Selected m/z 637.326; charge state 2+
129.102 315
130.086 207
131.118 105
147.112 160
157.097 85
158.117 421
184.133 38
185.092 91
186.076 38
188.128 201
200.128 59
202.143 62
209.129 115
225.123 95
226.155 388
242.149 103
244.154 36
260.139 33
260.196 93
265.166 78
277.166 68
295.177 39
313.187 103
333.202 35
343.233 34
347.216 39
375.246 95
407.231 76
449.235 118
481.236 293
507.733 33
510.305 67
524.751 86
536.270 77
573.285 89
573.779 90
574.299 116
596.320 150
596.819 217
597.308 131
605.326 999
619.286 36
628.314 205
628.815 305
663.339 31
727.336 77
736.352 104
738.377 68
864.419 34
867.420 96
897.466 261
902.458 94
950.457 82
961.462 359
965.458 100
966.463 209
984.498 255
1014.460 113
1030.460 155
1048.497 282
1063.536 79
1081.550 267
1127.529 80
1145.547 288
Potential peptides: {"KPSPQAEEM[Oxidation]LK": "99%"}
Molecular formula: C54H92N14O19S; Share of listed intensity explained: 65%; Bonds covered: 9 of 10; Organism: Homo sapiens; Observed mass: 1272.637 Da
Annotation:
129.102,y1-H2O
130.086,y1-NH3
147.112,y1
209.129,b2-NH3
226.155,b2
260.196,y2
295.177,b3-H2O
313.187,b3
343.233,y3-CH4SO
407.231,y3
449.235,y8-CH4SO²⁺
481.236,y8²⁺
507.733,b9²⁺
524.751,y9²⁺
536.270,y4
605.326,precursor-CH4SO²⁺
628.314,precursor-H2O²⁺
628.815,precursor-NH3²⁺
736.352,y6
738.377,b7
864.419,y7
867.420,b8
897.466,y8-CH4SO
950.457,b9-CH4SO
961.462,y8
984.498,y9-CH4SO
1014.460,b9
1048.497,y9
1063.536,b10-CH4SO
1081.550,y10-CH4SO
1127.529,b10
1145.547,y10

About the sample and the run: The sample was sourced from Homo sapiens. Sample conditions: run type: fraction series; strain: HEK293; material: cells; dose: 250 µg peptide; fraction: 05. Enzyme used for proteolysis: trypsin. The fragments were produced by HCD.